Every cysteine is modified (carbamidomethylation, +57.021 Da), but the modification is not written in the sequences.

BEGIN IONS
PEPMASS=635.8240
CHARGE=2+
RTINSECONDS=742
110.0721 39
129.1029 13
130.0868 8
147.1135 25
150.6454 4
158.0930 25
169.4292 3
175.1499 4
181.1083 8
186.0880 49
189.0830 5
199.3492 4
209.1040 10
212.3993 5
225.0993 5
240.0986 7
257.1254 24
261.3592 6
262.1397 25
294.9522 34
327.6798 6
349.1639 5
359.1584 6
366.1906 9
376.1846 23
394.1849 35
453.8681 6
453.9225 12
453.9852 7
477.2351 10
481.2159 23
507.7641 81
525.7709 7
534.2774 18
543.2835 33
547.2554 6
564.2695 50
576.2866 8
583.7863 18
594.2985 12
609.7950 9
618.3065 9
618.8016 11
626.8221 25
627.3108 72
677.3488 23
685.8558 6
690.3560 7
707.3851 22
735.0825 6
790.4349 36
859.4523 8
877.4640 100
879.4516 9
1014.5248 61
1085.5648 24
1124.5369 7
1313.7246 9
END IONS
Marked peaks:
- y1, 147.1135
- y2, 262.1397
- y3, 376.1846
- y4, 477.2351
- y5, 564.2695
- y6, 677.3488
- y7, 790.4349
- y8, 877.4640
- y9, 1014.5248
- y9 2+, 507.7641
- y10, 1085.5648
- y10 2+, 543.2835
- b2, 186.0880
- b3, 257.1254
- b4, 394.1849
- b5, 481.2159
- b6, 594.2985
- b7, 707.3851
- b11, 1124.5369
- y1-H2O, 129.1029
- y1-NH3, 130.0868
- y3-NH3, 359.1584
- y8-H2O, 859.4523
- y10-H2O 2+, 534.2774
- b3-NH3, 240.0986
- b6-H2O, 576.2866
- b7-NH3, 690.3560
- a2, 158.0930
- a4, 366.1906
- p-H2O 2+, 626.8221
- p-NH3 2+, 627.3108
- internal AH-CO, 181.1083
- internal AH, 209.1040
- internal HS, 225.0993
- immonium H, 110.0721
Top hit: NAAHSLLSTNDK
P(correct): 99%
PTMs: none
Formula: C52H87N17O20
Theoretical neutral mass: 1269.6313 Da
Precursor mass error: +1.7 ppm
Explained intensity: 83%
Order not shown by the fragments: N1-A2

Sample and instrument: The sample was prepared from Homo sapiens. Precursors were fragmented using HCD.